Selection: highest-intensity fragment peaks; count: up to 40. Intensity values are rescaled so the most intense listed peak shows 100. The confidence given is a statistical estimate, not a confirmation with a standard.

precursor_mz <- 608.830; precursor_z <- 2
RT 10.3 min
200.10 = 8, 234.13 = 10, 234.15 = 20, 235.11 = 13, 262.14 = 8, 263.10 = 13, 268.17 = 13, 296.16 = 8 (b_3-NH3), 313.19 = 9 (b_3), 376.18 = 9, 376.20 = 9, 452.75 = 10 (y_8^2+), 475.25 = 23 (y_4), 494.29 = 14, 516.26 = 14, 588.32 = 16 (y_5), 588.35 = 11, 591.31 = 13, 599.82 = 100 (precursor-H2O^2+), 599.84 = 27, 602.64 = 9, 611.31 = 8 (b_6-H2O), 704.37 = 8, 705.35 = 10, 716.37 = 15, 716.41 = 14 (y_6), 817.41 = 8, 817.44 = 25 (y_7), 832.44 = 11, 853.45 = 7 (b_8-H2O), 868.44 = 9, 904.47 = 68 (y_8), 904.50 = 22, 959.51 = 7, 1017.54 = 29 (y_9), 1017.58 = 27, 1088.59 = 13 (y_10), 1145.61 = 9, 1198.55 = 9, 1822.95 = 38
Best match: QAISTQIEQAK 99%
Intensity explained: 47% | Precursor neutral mass: 1215.645 Da | Residues whose order the peaks leave open: E8-K11

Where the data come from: Proteolysis was carried out with trypsin. Data acquired on Q Exactive HF.